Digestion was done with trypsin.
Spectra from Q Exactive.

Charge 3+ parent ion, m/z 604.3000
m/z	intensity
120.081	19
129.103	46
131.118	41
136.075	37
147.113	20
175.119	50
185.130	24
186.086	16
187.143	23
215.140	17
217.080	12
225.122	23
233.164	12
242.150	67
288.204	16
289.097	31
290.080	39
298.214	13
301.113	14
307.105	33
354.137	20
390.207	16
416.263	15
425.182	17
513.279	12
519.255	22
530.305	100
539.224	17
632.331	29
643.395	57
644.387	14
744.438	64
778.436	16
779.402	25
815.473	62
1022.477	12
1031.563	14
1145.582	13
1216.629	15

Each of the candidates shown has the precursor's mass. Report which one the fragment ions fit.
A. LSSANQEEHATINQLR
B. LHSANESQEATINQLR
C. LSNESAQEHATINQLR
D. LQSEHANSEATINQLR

Select D (LQSEHANSEATINQLR). b and y ions with a match: 7 for A, 7 for B, 7 for C and 9 for D.

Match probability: 90%
Explained peaks: 175.12 [y1] | 186.09 [internal AN] | 187.14 [internal TI-CO] | 215.14 [internal TI] | 217.08 [internal SE] | 225.12 [b2-NH3] | 242.15 [b2] | 288.20 [y2] | 416.26 [y3] | 425.18 [internal SEHA] | 513.28 [y4-NH3] | 530.31 [y4] | 643.40 [y5] | 744.44 [y6] | 815.47 [y7] | 1216.63 [y11]